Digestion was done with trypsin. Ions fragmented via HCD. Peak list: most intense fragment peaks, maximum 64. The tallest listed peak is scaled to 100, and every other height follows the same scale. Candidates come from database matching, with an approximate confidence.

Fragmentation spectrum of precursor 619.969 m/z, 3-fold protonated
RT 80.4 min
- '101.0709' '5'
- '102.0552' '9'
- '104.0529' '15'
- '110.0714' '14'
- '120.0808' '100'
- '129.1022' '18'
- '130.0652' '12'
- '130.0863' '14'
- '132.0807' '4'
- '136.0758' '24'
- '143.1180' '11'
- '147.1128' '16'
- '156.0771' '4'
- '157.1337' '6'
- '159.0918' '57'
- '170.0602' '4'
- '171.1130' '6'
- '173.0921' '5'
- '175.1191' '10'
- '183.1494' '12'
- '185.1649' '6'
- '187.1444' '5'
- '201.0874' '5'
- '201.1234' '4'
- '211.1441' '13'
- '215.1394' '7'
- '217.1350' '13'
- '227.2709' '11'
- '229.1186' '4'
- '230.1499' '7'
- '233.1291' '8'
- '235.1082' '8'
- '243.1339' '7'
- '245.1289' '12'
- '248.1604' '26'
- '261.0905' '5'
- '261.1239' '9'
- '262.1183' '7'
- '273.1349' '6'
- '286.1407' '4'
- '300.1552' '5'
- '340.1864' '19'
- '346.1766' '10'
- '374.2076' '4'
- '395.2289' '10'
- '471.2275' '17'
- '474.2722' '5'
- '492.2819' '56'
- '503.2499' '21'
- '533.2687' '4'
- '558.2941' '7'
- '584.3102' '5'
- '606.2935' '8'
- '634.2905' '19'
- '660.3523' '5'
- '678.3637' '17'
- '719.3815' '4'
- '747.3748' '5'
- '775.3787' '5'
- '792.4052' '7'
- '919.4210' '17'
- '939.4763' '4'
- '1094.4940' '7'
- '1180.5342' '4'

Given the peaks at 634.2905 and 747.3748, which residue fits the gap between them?
Gap 113.0843: leucine or isoleucine (L/I), residue mass 113.0841.

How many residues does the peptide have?
Its length is 15 residues.

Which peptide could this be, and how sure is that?
YPLEMIGDFNWPFTK [secure, 98%]

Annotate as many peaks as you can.
imm F	120.08
imm W	159.09
y4+	492.28
y2+	248.16
imm Y	136.08
b4+	503.25
int(PLE)	340.19
b5+	634.29
y1-H2O+	129.10
y5+	678.36
int(PLEM)	471.23
b8+	919.42
y1+	147.11
imm M	104.05
y1-NH3+	130.09
int(PL)	211.14
int(PF-CO)	217.14
int(PL-CO)	183.15
int(PF)	245.13
int(IG-CO)	143.12
int(PFT)	346.18
y3+	395.23
imm E	102.06
b2+	261.12
a5+	606.29
a2+	233.13
int(LE-CO)	215.14
y2-H2O+	230.15
y6+	792.41
int(FN)	262.12
int(LE)	243.13
y9-NH3+	1094.49
int(IG)	171.11
int(PLEMI)	584.31
b6+	747.37
y5-H2O+	660.35
int(EM)	261.09
y4-H2O+	474.27
y6-NH3+	775.38
y7+	939.48
b10+	1180.53
a6+	719.38
b3+	374.21
int(IGD)	286.14

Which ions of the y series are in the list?
y1, y2, y3, y4, y5, y6 and y7.